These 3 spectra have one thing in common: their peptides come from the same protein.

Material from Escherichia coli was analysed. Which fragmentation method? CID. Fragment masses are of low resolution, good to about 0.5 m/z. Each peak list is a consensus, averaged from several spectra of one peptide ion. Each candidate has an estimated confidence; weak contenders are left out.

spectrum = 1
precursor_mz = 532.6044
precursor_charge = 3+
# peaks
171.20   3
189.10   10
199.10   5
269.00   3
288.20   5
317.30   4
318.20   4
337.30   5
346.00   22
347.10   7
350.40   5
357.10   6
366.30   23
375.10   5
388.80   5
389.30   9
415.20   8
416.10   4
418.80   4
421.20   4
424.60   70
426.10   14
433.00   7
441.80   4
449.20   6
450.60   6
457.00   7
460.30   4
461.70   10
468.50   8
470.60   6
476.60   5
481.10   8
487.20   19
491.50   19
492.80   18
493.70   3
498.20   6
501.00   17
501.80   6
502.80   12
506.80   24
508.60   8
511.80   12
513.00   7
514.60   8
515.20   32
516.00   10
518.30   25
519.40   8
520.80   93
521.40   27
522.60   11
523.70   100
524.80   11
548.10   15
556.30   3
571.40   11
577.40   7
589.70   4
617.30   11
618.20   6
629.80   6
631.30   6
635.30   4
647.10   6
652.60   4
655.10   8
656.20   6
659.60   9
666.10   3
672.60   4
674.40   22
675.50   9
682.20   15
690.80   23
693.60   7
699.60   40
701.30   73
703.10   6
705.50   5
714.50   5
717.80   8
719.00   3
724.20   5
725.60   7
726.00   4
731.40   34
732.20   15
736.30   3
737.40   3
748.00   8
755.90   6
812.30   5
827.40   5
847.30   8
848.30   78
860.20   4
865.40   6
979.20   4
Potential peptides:
1. VVFMASTEGGVEIEK: 0.99
What each peak is: 171.20 [a2], 199.10 [b2], 366.30 [y7 2+], 389.30 [y3], 461.70 [b9 2+], 518.30 [y4], 519.40 [y4 M+1], 617.30 [y5 or b6-H2O], 635.30 [b6], 674.40 [y6], 675.50 [y6 M+1], 699.60 [y13 2+], 731.40 [y7], 736.30 [b7], 865.40 [b8]

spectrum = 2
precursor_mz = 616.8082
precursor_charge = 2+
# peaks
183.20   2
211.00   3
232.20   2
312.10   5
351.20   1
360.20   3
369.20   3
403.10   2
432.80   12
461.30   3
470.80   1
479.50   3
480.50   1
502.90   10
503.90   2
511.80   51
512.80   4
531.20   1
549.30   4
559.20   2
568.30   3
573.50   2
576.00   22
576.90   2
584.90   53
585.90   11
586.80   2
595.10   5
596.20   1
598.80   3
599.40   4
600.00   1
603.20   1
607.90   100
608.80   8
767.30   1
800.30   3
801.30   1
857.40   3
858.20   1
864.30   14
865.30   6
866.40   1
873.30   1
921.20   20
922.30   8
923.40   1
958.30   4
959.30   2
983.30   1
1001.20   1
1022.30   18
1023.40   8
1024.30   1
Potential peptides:
1. PLTGPM(ox)PYQGR: 0.99
What each peak is: 211.00 [b2], 312.10 [b3], 360.20 [y3], 369.20 [b4], 432.80 [y7 2+], 461.30 [y8 2+], 502.90 [y9-H2O 2+], 511.80 [y9 2+], 568.30 [y10 2+], 595.10 [b6-H2O], 596.20 [b6-H2O M+1], 607.90 [p-H2O 2+], 864.30 [y7], 865.30 [y7 M+1], 873.30 [b8], 921.20 [y8], 922.30 [y8 M+1], 1022.30 [y9], 1023.40 [y9 M+1]

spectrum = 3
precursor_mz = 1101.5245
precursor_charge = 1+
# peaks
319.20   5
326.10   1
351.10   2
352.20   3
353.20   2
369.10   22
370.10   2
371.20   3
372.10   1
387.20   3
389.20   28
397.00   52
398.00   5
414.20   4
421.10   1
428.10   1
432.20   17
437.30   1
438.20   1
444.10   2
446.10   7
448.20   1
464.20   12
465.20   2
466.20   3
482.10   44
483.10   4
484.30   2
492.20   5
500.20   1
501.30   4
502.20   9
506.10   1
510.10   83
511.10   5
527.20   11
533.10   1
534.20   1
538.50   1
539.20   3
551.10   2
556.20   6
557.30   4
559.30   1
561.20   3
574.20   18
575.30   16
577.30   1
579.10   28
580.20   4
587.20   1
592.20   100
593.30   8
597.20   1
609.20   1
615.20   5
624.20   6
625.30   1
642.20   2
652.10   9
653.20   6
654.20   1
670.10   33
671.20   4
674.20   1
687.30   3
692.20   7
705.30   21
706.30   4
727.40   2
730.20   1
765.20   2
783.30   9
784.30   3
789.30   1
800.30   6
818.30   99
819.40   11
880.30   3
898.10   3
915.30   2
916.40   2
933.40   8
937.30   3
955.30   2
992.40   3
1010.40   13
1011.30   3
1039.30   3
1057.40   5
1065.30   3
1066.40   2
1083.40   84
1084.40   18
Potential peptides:
1. Q(pyro)GDLIC(cam)LDGK: 0.99
What each peak is: 397.00 [b4], 398.00 [b4 M+1], 432.20 [y4], 482.10 [a5], 492.20 [b5-H2O], 510.10 [b5], 511.10 [b5 M+1], 574.20 [y5-H2O], 592.20 [y5], 593.30 [y5 M+1], 652.10 [b6-H2O], 670.10 [b6], 671.20 [b6 M+1], 705.30 [y6], 706.30 [y6 M+1], 783.30 [b7], 784.30 [b7 M+1], 818.30 [y7], 819.40 [y7 M+1], 880.30 [b8-H2O], 933.40 [y8], 937.30 [b9-H2O], 1083.40 [p-H2O]

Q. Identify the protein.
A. Succinate--CoA ligase [ADP-forming] subunit beta (sucC, P0A836).

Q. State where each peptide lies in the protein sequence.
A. VVFMASTEGGVEIEK (121-135), PLTGPMPYQGR (151-161), QGDLICLDGK (206-215).

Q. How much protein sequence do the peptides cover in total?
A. Coverage: 36 of 388 residues, 9%.